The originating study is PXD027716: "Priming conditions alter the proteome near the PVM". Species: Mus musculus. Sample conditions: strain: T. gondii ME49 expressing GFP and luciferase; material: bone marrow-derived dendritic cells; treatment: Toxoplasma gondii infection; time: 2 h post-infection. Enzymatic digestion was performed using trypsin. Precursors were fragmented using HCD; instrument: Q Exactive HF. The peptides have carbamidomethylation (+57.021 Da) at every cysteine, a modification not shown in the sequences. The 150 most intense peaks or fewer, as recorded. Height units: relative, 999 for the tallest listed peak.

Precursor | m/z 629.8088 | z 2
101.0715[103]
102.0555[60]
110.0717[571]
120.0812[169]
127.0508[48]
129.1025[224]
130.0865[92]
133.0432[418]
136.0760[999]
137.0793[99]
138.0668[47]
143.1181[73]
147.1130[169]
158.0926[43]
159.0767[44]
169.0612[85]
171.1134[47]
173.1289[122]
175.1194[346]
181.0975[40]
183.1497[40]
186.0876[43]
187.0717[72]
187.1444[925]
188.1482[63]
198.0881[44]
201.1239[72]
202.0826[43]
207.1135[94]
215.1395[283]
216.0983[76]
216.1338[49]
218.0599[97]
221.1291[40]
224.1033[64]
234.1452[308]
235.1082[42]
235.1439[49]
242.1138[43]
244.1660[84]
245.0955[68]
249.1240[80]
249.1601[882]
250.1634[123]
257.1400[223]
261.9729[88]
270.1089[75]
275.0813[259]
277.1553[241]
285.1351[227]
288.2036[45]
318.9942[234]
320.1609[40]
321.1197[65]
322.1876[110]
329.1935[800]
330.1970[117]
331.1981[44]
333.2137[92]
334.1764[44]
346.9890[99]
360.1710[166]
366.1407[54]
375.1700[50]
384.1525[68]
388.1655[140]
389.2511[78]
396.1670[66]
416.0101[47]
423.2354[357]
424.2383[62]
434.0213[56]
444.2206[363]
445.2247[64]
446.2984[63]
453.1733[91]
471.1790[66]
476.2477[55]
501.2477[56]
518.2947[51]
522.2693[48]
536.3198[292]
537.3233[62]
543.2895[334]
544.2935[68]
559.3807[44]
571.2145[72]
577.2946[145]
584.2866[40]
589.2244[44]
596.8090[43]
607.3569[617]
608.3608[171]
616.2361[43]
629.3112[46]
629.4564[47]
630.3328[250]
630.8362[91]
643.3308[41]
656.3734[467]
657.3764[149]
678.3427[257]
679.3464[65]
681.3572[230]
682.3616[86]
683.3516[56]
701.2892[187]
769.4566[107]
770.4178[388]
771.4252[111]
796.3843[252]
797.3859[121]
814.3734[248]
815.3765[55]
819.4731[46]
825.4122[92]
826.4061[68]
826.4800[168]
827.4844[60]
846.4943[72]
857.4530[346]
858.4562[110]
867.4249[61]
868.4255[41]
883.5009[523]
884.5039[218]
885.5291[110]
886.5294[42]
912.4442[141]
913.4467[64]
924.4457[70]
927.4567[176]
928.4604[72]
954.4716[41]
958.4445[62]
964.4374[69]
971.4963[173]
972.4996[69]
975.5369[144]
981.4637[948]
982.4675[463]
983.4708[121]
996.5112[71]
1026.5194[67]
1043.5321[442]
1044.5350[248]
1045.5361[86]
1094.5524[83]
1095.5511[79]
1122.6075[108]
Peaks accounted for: y1 at 175.1194 | y2 at 322.1876 | y3 at 423.2354 | y4 at 536.3198 | y5 at 607.3569 | y6 at 770.4178 | y7 at 857.4530 | y8 at 971.4963 | b2 at 187.0717 | y1-NH3 at 158.0926 | y8-NH3 at 954.4716 | b2-H2O at 169.0612 | b3-H2O at 270.1089 | b4-H2O at 384.1525 | b5-H2O at 471.1790 | a1 at 102.0555 | a2 at 159.0767 | imm. F at 120.0812 | imm. Y at 136.0760 | imm. Y isotope at 137.0793 | y3 isotope at 424.2383 | y4 isotope at 537.3233 | y5 isotope at 608.3608 | y6 isotope at 771.4252 | y7 isotope at 858.4562 | y8 isotope at 972.4996
Candidate peptides:
#1 EGTNSYAITFR 0.99
Mass error: +3.2 ppm | Matched intensity: 22% | Protein: 1-phosphatidylinositol 4,5-bisphosphate phosphodiesterase gamma-2 (Plcg2, Q8CIH5) | Residues: 675-685 | Neutral mass: 1257.603 Da | Residues whose order the peaks leave open: E1-G2